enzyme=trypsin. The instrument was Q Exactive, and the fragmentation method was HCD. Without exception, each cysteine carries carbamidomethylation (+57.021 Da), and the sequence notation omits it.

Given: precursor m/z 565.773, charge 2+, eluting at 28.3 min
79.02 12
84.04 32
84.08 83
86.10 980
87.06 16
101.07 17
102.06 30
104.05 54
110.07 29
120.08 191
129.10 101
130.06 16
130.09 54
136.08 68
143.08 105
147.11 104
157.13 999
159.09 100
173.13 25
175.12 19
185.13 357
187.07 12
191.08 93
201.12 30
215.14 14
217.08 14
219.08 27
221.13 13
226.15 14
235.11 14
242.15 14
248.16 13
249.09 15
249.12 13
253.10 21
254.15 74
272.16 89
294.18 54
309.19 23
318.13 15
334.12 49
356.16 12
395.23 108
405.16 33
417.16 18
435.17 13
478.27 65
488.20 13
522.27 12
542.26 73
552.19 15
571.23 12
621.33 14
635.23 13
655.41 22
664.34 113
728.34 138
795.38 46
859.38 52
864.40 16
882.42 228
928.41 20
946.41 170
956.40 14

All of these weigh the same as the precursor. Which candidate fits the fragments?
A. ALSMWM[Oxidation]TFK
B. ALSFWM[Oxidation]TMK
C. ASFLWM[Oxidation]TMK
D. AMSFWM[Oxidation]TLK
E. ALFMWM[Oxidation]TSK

A. For the b and y ions, the match counts are 9 for A, 5 for B, 1 for C, 1 for D and 3 for E.

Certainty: 99%
Peak annotations: 84.08 imm K-NH3, 86.10 imm L/I, 104.05 imm M, 120.08 imm F, 129.10 y1-H2O, 130.09 y1-NH3, 147.11 y1, 157.13 a2, 159.09 imm W, 173.13 internal LS-CO, 185.13 b2, 191.08 internal SM-CO, 201.12 internal LS, 219.08 internal SM, 221.13 internal TF-CO, 249.09 internal M[Oxidation]T, 249.12 internal TF, 254.15 b3-H2O, 272.16 b3, 294.18 y2, 318.13 internal MW, 334.12 internal WM[Oxidation], 356.16 y5-NH3(2+), 395.23 y3, 405.16 internal SMW, 417.16 internal WM[Oxidation]T-H2O, 435.17 internal WM[Oxidation]T, 478.27 y4-CH4SO, 542.26 y4, 552.19 internal SMWM[Oxidation], 664.34 y5-CH4SO, 728.34 y5, 795.38 y6-CH4SO, 859.38 y6, 882.42 y7-CH4SO, 928.41 y7-H2O, 946.41 y7